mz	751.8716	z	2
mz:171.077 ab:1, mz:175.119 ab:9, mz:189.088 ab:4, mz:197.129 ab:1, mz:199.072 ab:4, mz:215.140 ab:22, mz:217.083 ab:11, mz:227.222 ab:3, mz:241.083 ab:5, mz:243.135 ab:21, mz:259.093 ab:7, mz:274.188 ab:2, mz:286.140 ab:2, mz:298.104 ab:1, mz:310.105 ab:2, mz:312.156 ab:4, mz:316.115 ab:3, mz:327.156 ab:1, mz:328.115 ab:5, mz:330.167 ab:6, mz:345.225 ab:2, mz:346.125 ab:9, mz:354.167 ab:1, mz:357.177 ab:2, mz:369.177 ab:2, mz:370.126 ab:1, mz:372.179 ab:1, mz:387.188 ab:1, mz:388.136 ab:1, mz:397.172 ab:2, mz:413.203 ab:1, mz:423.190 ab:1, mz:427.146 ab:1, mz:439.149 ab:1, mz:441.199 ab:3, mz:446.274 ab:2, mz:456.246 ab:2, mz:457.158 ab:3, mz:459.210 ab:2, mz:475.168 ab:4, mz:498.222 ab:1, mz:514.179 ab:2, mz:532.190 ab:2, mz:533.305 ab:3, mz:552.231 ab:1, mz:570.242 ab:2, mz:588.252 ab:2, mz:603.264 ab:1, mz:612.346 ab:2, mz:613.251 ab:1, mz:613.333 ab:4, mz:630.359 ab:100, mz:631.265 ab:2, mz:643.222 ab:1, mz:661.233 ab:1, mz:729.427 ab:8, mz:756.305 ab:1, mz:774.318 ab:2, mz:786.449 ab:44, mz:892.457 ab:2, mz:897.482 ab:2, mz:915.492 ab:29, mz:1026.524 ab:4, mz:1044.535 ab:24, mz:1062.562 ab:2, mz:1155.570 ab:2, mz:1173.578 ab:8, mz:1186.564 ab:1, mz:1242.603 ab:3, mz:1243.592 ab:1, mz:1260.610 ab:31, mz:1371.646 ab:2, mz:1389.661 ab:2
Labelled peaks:
175.119 y1
274.188 y2
345.225 y3
446.274 y4
533.305 y5
630.359 y6
729.427 y7
786.449 y8
915.492 y9
1044.535 y10
1173.578 y11
1260.610 y12
1389.661 y13
243.135 b2
330.167 b3
459.210 b4
588.252 b5
774.318 b7
612.346 y6-H2O
613.333 y6-NH3
897.482 y9-H2O
1026.524 y10-H2O
1155.570 y11-H2O
1242.603 y12-H2O
1243.592 y12-NH3
1371.646 y13-H2O
312.156 b3-H2O
441.199 b4-H2O
570.242 b5-H2O
756.305 b7-H2O
215.140 a2
171.077 ST-H2O internal
189.088 ST internal
197.129 VP internal
199.072 ES-H2O internal
217.083 ES internal
241.083 EE-H2O internal
259.093 EE internal
286.140 EGV internal
298.104 EEG-H2O internal
316.115 EEG internal
328.115 ESE-H2O internal
346.125 ESE internal
357.177 PSTA internal
370.126 EEE-H2O internal
388.136 EEE internal
456.246 PSTAV internal
475.168 ESEE internal
Hits:
#1 LESEEEGVPSTAVR - 99%
PTMs: none | Molecular formula: C62H103N17O26 | Monoisotopic mass: 1501.7260 Da | Share of listed intensity explained: 91% | Bond coverage: 13 of 13 | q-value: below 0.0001 | From protein: Cyclin-dependent kinase 1 (cdk1, Q7T3L7)

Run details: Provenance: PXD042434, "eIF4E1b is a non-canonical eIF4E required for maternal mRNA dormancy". Sample origin: Danio rerio. Cleavage enzyme: trypsin. Spectra were acquired by HCD fragmentation.